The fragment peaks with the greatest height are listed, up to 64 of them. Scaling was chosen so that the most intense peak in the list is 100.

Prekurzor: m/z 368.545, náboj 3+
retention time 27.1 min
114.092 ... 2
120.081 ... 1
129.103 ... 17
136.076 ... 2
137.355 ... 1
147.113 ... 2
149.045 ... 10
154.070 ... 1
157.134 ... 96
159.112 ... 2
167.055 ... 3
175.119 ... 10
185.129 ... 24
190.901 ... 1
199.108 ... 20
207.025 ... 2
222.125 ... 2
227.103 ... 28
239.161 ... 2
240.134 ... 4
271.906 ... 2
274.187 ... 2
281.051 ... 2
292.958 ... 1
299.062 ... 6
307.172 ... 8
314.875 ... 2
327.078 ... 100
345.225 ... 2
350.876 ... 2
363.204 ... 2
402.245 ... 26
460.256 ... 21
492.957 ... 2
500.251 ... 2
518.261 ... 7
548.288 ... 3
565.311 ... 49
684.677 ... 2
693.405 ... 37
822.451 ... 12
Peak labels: y1 +R at 175.119; y2 +V at 274.187; y3 +A at 345.225; y4 +G at 402.245; y5 +Y at 565.311; y6 +K at 693.405; y7 +E at 822.451; y8²⁺ +P at 460.256; y8³⁺ at 307.172; b2 +AI at 185.129; y5-NH3 at 548.288; a2 at 157.134; internal-PE-CO at 199.108; internal-PE at 227.103; internal-PEKY at 518.261; immonium Y at 136.076
Interpretation: AIPEKYGAVR
How sure: 0.99
Not ruled out: none
Matched intensity: 67%; Protein match: E3 SUMO-protein ligase ZBED1 (ZBED1, O96006); Protein positions: 172-181; Measured neutral mass: 1102.613 Da; Order not fixed by the main ion series: A1-I2

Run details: The analysed material came from Homo sapiens. The digestion used trypsin. The spectra were recorded with HCD fragmentation.